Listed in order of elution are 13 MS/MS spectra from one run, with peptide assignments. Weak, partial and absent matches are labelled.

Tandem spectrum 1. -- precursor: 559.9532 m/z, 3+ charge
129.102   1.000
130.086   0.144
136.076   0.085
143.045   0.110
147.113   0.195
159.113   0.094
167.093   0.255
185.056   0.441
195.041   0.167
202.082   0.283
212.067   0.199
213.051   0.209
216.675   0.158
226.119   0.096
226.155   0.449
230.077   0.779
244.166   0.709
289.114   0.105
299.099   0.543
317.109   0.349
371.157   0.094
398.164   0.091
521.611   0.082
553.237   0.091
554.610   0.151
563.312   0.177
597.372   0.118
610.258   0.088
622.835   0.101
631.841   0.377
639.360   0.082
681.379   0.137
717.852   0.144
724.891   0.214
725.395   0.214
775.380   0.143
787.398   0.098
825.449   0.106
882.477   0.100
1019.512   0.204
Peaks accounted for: y1 147.113, y2 244.166, y5 597.372, y8^2+ 563.312, y9^2+ 631.841, y10^2+ 681.379, y11^2+ 724.891, y12^3+ 521.611, b2 230.077, b3 317.109, b5 553.237, b11^2+ 717.852, y1-H2O 129.102, y1-NH3 130.086, y2-H2O 226.155, y9-H2O^2+ 622.835, b2-H2O 212.067, b2-NH3 213.051, b3-H2O 299.099, b4-H2O 398.164, a2 202.082, a3 289.114, PQ internal 226.119, y11^2+ M+1 725.395
Assignment: DNSVHWE(cam)RPQKPK
ID confidence: possible, 50%
Other contenders: DNSVHWERPQK(cam)PK [unlikely, 15%]; DNSVH(cam)WERPQKPK [unlikely, 10%]

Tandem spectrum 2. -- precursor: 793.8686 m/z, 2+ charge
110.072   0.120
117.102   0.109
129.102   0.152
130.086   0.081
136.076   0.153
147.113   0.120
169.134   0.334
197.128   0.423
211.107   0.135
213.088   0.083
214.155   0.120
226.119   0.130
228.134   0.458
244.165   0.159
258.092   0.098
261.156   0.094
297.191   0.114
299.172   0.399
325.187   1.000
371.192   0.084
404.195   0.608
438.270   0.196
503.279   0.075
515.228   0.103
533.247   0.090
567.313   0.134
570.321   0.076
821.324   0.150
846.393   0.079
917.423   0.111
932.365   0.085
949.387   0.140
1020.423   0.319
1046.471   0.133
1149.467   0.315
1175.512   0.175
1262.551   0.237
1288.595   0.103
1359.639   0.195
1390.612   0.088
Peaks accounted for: y1 147.113, y3 404.195, y6 821.324, y7 949.387, y8 1020.423, y9 1149.467, y10 1262.551, y11 1390.612, b2 197.128, b3 325.187, b4 438.270, b5 567.313, y1-H2O 129.102, y1-NH3 130.086, y4-H2O 515.228, y7-NH3 932.365, a2 169.134, a3 297.191, PC(cam) internal 258.092, QLE internal 371.192
Assignment: (+26)-VAQLEAQC(cam)QEPC(cam)K
ID confidence: probable, 85%

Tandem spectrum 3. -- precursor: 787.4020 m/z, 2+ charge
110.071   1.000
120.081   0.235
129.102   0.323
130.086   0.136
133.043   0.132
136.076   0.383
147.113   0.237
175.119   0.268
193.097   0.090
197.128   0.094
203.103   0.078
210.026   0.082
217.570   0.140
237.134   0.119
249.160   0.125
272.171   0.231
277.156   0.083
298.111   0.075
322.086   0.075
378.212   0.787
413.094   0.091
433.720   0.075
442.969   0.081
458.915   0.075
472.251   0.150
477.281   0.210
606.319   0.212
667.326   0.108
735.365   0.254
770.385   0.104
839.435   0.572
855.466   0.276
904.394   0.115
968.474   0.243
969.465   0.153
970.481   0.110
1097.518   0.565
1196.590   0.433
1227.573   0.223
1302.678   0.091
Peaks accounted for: y1 175.119, y7 839.435, y8 968.474, y9 1097.518, y10 1196.590, y11^2+ 667.326, b3 378.212, b4 477.281, b5 606.319, b6 735.365, b8 969.465, VH internal 237.134, immonium H 110.071
Assignment: (fo)-LVHVEEPHTETVR
ID confidence: likely, 80%

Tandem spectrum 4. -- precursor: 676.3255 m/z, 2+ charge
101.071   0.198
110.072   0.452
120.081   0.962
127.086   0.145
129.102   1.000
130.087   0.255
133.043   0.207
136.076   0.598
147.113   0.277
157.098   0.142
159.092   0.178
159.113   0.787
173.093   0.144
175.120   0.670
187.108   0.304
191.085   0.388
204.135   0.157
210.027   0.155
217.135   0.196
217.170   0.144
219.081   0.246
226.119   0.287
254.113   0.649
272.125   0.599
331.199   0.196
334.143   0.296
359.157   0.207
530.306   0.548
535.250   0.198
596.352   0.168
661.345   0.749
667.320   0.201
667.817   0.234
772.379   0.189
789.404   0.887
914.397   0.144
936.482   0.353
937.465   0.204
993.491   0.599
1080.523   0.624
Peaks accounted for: y1 175.120, y4 530.306, y5 661.345, y6 789.404, y7 936.482, y8 993.491, y9 1080.523, b1 157.098, b2 272.125, b3 359.157, y6-NH3 772.379, b2-H2O 254.113, a1 129.102, p-H2O^2+ 667.320, p-NH3^2+ 667.817, immonium Q 101.071, immonium F 120.081
Assignment: (fo)-KDSGFQMNQLR
ID confidence: likely, 70%
Other contenders: K(fo)DSGFQMNQLR [unlikely, 20%]

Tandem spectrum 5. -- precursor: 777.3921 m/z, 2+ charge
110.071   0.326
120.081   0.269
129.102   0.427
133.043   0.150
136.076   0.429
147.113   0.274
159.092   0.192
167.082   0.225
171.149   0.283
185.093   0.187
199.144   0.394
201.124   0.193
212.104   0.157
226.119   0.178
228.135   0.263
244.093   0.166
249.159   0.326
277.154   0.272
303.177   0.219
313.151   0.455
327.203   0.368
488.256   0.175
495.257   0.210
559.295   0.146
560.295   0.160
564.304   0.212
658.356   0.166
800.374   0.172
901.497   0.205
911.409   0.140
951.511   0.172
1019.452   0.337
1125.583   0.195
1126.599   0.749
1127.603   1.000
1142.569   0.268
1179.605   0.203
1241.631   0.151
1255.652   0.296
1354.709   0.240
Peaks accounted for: y1 147.113, y8 800.374, y11 1142.569, y12 1241.631, b2 185.093, b3 313.151, y1-H2O 129.102, y9-NH3 911.409, b2-H2O 167.082, b5-H2O 495.257, immonium F 120.081
Assignment: (ac)-AAQVTIQSSGTFSSK
ID confidence: unlikely, 35%

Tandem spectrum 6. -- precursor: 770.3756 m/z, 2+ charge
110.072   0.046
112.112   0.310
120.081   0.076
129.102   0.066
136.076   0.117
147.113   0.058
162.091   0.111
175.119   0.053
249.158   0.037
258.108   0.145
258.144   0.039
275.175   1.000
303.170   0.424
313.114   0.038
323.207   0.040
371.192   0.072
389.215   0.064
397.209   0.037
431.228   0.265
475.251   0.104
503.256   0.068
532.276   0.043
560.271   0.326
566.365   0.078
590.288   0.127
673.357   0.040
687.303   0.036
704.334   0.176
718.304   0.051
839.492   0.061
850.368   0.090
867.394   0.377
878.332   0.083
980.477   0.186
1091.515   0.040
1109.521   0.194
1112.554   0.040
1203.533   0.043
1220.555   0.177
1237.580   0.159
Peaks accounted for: y1 147.113, y3 389.215, y4 503.256, y5 590.288, y6 704.334, y7 867.394, y8 980.477, y9 1109.521, y10 1237.580, b2 303.170, b3 431.228, b4 560.271, b5 673.357, y1-H2O 129.102, y2-NH3 258.144, y6-NH3 687.303, y7-NH3 850.368, y9-H2O 1091.515, y10-NH3 1220.555, a1 162.091, a4 532.276, QE internal 258.108, LQE internal 371.192, immonium Y 136.076
Assignment: (+26)-YLQEIYNSNNQK
ID confidence: probable, 85%

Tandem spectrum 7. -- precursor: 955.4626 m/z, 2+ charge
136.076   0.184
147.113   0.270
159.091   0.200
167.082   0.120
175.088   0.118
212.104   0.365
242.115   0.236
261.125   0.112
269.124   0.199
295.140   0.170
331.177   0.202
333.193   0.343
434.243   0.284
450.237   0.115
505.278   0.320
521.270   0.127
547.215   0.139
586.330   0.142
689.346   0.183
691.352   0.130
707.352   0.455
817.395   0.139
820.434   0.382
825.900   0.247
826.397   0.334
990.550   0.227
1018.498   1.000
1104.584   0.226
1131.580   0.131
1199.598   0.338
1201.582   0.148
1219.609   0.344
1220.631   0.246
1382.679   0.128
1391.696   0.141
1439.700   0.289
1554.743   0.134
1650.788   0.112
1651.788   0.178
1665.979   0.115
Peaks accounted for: y1 147.113, y2 333.193, y3 434.243, y4 505.278, y5 707.352, y6 820.434, y8 990.550, y9 1104.584, y10 1219.609, y11 1382.679, y12 1439.700, y14 1650.788, y14^2+ 825.900, y5-H2O 689.346, y14-NH3^2+ 817.395, b3-H2O 242.115, PN internal 212.104, PNG internal 269.124, PNGYD internal 547.215, immonium Y 136.076, immonium W 159.091, y14^2+ M+1 826.397, y14 M+1 1651.788
Assignment: ASTPNGYDNGIIW(ox)ATWK
ID confidence: likely, 65%
Other contenders: ASTPNGYDNGIIWATW(ox)K [unlikely, 5%]

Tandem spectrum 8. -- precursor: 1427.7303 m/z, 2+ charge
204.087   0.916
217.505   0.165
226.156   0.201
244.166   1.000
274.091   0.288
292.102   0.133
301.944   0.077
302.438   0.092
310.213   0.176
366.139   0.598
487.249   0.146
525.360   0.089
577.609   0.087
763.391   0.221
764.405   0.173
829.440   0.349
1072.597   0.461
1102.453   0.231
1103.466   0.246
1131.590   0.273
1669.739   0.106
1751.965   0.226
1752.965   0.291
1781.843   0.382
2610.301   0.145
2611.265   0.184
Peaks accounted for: y2 244.166, y4 487.249, y6 763.391, y9 1072.597, y15 1751.965, b9 1103.466, b14 1669.739, b22 2611.265, y2-H2O 226.156, y19-NH3^2+ 1131.590, y22-H2O 2610.301, PLV internal 310.213, y15 M+1 1752.965
Assignment: (fo)-VVSM(ox)DENFHPLNELIPLVYIQDPK
ID confidence: unlikely, 30%
Other contenders: VVS(fo)M(ox)DENFHPLNELIPLVYIQDPK [unlikely, 5%]

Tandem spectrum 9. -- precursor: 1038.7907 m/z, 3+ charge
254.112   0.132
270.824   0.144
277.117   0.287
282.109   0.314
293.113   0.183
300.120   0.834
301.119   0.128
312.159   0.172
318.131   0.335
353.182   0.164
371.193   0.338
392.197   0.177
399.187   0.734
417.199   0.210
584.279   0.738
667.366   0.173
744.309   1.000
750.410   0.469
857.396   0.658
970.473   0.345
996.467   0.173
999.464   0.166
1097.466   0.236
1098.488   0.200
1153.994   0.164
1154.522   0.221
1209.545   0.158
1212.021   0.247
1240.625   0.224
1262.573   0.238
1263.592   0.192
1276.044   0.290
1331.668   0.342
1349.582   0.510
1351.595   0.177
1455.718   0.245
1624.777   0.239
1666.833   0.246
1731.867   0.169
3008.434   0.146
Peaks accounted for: y5 584.279, y6 744.309, y7 857.396, y8 970.473, y10 1262.573, y18^2+ 1097.466, y19^2+ 1153.994, y21^2+ 1276.044, y22^2+ 1349.582, b3 318.131, b4 417.199, b3-H2O 300.120, b4-H2O 399.187, FE internal 277.117, EY internal 293.113
Assignment: ESTVFEDLSDEAERDEYELLC(cam)PD(-h2o)NTR
ID confidence: unlikely, 25%
Other contenders: ESTVFEDLSDEAERDEYELLC(cam)PDNT(-h2o)R [unlikely, 10%]

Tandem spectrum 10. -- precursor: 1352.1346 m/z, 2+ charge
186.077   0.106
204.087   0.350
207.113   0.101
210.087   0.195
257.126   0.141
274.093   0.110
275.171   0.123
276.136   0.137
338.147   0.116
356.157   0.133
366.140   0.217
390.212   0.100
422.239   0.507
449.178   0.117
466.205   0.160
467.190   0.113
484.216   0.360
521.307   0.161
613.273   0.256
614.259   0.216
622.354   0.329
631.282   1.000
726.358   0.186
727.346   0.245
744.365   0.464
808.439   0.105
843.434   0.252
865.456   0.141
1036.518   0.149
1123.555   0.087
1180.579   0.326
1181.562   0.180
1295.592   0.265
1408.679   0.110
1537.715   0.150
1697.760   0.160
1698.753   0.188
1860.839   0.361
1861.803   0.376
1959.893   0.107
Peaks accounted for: y2 275.171, y3 422.239, y4 521.307, y5 622.354, y6 808.439, y7 865.456, y9 1036.518, y10 1123.555, y11 1180.579, y14 1537.715, y15 1697.760, y16 1860.839, y17 1959.893, b3 356.157, b4 484.216, b5 631.282, b6 744.365, b7 843.434, b10 1295.592, b11 1408.679, b2-H2O 210.087, b3-H2O 338.147, b4-H2O 466.205, b4-NH3 467.190, b5-H2O 613.273, b5-NH3 614.259, b6-H2O 726.358, b6-NH3 727.346, QQ internal 257.126, QF internal 276.136, y15 M+1 1698.753
Assignment: (ac)-ANQQFLVYC(cam)EIDGSGNGWTVFQK
ID confidence: possible, 50%

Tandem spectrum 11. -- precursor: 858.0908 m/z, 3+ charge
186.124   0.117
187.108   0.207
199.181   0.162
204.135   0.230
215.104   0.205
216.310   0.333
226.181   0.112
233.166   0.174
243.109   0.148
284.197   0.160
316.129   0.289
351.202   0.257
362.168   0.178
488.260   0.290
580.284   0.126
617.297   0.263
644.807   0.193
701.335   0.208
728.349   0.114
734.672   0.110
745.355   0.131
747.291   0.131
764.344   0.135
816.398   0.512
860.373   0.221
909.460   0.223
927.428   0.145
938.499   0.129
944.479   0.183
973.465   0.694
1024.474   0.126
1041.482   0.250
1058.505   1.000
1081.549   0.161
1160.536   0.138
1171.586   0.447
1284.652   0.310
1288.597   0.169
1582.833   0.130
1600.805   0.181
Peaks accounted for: y2 204.135, y3 351.202, y4 488.260, y5 617.297, y6 745.355, y7 816.398, y9 1058.505, y10 1171.586, y11 1284.652, b7 747.291, b8 860.373, b9 973.465, b10^2+ 580.284, b11 1288.597, b11^2+ 644.807, b12^2+ 701.335, y2-H2O 186.124, y2-NH3 187.108, y6-NH3 728.349, y8-NH3 927.428, y9-NH3 1041.482, b5-H2O^2+ 243.109, b9-CH4SO 909.460, WE internal 316.129
Assignment: (+26)-SM(ox)GGKEDLIWELLNQAQEHFGK
ID confidence: likely, 75%

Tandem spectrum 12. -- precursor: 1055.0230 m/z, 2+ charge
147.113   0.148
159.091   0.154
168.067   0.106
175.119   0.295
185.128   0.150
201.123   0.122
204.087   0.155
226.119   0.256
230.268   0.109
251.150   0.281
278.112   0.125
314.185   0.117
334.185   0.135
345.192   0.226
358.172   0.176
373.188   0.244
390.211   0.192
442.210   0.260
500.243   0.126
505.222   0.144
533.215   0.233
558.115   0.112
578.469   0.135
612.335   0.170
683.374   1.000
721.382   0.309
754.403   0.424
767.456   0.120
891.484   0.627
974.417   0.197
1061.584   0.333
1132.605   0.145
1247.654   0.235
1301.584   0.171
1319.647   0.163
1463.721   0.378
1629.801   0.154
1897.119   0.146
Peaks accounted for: y1 175.119, y7 721.382, y9 891.484, y11 1061.584, y13 1247.654, y15 1463.721, b3 226.119, b4 373.188, b5 533.215, a4 345.192, a5 505.222
Assignment: (+26)-AGAFC(cam)LSEDAGLGISSTASLR
ID confidence: unlikely, 35%

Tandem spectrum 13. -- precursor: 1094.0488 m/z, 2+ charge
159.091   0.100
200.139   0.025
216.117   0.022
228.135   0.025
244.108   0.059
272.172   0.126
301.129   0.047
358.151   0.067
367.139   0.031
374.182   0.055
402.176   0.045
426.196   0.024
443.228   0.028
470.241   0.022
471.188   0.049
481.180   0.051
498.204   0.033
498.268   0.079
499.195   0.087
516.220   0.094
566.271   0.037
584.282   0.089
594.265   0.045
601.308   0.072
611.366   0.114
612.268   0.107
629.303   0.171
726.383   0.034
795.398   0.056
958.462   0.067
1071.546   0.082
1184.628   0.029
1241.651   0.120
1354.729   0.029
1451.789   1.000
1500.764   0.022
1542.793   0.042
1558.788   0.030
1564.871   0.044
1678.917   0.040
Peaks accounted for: none made
Assignment: unknown

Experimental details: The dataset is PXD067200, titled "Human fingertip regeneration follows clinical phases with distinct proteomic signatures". The specimen is from Homo sapiens. Human fingertip amputations were treated with a silicone finger cap with a reservoir from which wound fluid was collected at regular intervals during regeneration. Wound fluid proteomes were profiled by gel-based LC-MS/MS to characterize four clinically defined regeneration phases (coagulation, hypergranulation, proliferation, epithelialization). Each wound fluid sample was separated on a gel and cut into several regions that were measured separately. Sample details: material: wound fluid; clinical group: fingertip amputation wound; treatment: silicone finger cap. Cleaved with trypsin. What were the spectra measured on? Q Exactive HF.